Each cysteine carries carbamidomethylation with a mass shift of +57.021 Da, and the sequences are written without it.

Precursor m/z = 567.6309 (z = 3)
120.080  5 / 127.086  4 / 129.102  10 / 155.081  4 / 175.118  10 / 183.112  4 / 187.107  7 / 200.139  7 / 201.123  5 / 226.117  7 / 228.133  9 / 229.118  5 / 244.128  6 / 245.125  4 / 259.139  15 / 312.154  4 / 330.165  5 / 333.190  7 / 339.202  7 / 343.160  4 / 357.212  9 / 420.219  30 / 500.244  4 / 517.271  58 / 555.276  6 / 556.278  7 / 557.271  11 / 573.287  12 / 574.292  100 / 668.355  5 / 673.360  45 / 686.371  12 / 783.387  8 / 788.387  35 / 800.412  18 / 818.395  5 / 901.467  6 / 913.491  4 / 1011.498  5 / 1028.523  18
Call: DKLSELNIDVGPSASR
Match confidence: 99%
Mods: none
Elemental formula: C71H121N21O27
Monoisotopic mass: 1699.8741 Da
Mass error: -1.9 ppm
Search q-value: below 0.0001
Species: Mytilus edulis
Precursor neutral mass: 1699.871 Da
Stretches of unproven order: D1-K2, S4-E5, A14-S15
Fragment ions:
- int. GP-CO, 127.086
- int. GP, 155.081
- y1, 175.118
- int. LS-H2O, 183.112
- int. LN-CO, 200.139
- int. LS, 201.123
- b2-H2O, 226.117
- int. LN, 228.133
- int. ID, 229.118
- b2, 244.128
- y2-NH3, 245.125
- y5++, 259.139
- int. LSE-H2O, 312.154
- int. LSE, 330.165
- y3, 333.190
- b3-H2O, 339.202
- int. NID, 343.160
- b3, 357.212
- y4, 420.219
- y5-NH3, 500.244
- y5, 517.271
- b5-H2O, 555.276
- y6-H2O, 556.278
- y6-NH3, 557.271
- b5, 573.287
- y6, 574.292
- b6-H2O, 668.355
- y7, 673.360
- b6, 686.371
- b7-NH3, 783.387
- y8, 788.387
- b7, 800.412
- y9, 901.467
- b8, 913.491
- b9-NH3, 1011.498
- b9, 1028.523

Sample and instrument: The sample material stems from Mytilus edulis. Sample details: material: digestive gland mitochondria; extract: phosphoprotein enrichment; treatment: normoxic control. Digested with trypsin. Measured on Q Exactive.